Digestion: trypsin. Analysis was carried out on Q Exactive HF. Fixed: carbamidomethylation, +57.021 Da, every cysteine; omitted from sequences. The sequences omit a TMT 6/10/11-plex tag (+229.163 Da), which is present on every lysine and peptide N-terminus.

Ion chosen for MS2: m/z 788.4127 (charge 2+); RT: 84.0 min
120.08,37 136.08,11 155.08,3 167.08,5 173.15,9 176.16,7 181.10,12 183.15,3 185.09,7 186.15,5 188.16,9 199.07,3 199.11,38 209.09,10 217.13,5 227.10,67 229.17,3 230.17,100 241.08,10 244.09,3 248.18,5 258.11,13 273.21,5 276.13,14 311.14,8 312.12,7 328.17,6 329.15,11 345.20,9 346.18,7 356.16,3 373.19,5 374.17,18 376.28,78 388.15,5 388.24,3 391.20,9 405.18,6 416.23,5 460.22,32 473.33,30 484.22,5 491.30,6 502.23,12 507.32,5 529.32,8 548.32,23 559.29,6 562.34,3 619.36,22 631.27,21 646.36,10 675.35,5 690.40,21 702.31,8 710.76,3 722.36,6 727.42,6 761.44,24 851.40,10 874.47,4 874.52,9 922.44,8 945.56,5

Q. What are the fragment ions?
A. 120.08 = imm. F, 136.08 = imm. Y, 230.17 = cleaved tag, 345.20 = b1+, 376.28 = y1+, 460.22 = b2+, 507.32 = y2+, 559.29 = b3+, 722.36 = b4+, 851.40 = b5+, 922.44 = b6+

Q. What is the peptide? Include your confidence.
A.
* DDVYEAFMK, probability 99%

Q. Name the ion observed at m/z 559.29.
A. Assignment for m/z 559.29: b3+, i.e. the first 3 residues (DDV), charge 1+.

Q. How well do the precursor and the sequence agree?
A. Calculated m/z 788.4101 implies an error of +3.3 ppm.

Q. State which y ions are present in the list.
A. y1 and y2.

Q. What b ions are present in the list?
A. b1, b2, b3, b4, b5 and b6.